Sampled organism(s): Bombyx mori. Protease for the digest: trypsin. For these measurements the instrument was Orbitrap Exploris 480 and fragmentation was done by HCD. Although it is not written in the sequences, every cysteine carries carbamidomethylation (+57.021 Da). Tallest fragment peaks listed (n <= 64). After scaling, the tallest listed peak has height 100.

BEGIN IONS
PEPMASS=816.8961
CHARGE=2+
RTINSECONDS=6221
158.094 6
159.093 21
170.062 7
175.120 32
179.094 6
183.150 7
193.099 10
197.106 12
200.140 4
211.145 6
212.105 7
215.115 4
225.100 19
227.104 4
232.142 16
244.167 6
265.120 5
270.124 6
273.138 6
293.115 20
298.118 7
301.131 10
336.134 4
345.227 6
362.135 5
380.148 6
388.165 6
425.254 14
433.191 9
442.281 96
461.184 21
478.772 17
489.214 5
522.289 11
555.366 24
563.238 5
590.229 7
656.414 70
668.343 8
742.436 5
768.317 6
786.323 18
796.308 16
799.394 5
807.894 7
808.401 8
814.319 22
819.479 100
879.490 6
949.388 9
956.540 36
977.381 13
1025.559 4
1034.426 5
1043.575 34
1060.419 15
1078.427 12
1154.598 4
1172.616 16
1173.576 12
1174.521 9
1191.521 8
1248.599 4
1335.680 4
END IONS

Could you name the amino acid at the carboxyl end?
R = arginine.

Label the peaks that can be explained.
158.09 (y(1)-NH3), 159.09 (imm(W)), 175.12 (y(1)), 183.15 (internal LP-CO), 197.11 (internal SH-CO), 211.15 (internal LP), 215.12 (y(2)-NH3), 225.10 (internal SH), 232.14 (y(2)), 265.12 (internal YT), 270.12 (a(2)), 273.14 (internal HY-CO), 293.12 (internal YE), 298.12 (b(2)), 301.13 (internal HY), 345.23 (y(3)), 362.14 (internal YES-H2O), 380.15 (internal YES), 388.17 (internal SHY), 425.25 (y(4)-NH3), 433.19 (a(3)), 442.28 (y(4)), 461.18 (b(3)), 478.77 (y(8)^2+), 489.21 (internal SHYT), 522.29 (y(9)^2+), 555.37 (y(5)), 590.23 (b(4)), 656.41 (y(6)), 668.34 (y(11)^2+), 786.32 (a(6)), 796.31 (b(6)-H2O), 807.89 (p-H2O^2+), 808.40 (p-H2O^2+ M+1), 814.32 (b(6)), 819.48 (y(7)), 949.39 (a(7)), 956.54 (y(8)), 977.38 (b(7)), 1025.56 (y(9)-H2O), 1043.58 (y(9)), 1060.42 (b(8)-H2O), 1078.43 (b(8)), 1154.60 (y(10)-H2O), 1172.62 (y(10)), 1191.52 (b(9)), 1335.68 (y(11))

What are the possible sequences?
1. (pyro)-QWYESHYTLPLGR [99%]

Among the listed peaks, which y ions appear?
y1, y2, y3, y4, y5, y6, y7, y8, y9, y10 and y11.

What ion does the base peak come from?
That peak, m/z 819.479, is y(7): the last 7 residues (YTLPLGR), charge 1+.